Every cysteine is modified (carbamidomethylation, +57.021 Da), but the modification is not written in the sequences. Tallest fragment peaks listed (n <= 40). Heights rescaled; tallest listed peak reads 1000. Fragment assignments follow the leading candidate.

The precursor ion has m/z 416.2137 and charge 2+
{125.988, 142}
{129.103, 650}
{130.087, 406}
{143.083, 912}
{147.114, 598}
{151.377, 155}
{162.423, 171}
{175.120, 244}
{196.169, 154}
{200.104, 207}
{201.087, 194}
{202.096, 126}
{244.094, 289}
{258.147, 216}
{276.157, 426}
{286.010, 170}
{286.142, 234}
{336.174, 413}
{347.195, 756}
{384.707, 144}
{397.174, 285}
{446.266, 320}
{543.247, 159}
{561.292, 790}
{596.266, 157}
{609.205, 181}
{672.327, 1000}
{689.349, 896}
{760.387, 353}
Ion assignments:
- 129.103: y_1-H2O
- 130.087: y_1-NH3
- 143.083: b_2
- 147.114: y_1
- 200.104: int(AQ)
- 201.087: int(AE)
- 244.094: int(QD)
- 258.147: y_2-H2O
- 276.157: y_2
- 286.142: int(DVA)
- 336.174: y_6-H2O++
- 347.195: y_3
- 446.266: y_4
- 561.292: y_5
- 672.327: y_6-NH3
- 689.349: y_6
- 760.387: y_7
Suggested sequence: AAQDVAEK, probability 99%
Modified residues: none; Formula: C34H58N10O14; Error: -0.7 ppm; Protein match: 40S ribosomal protein S14 (LOC113500782, A0A7E5WBC0); Protein positions: 77-84; Protein's organism: Trichoplusia ni; Observed mass: 830.413 Da; Peptide ends: one end was not made by the enzyme

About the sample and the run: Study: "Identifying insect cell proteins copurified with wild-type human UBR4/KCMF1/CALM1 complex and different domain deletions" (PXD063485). The biological material was derived from Trichoplusia ni. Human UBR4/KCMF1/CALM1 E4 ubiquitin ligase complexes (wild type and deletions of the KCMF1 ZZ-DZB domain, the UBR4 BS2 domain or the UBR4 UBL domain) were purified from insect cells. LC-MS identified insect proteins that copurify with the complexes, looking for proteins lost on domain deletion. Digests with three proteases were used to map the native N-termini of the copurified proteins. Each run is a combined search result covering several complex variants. Conditions of this sample: strain: High Five cells; material: purified recombinant human UBR4/KCMF1/CALM1 complex with copurified insect proteins; extract: HisTrap affinity and size-exclusion purification. Digestion was done with trypsin. MS/MS on Orbitrap Exploris 480, fragmentation by HCD.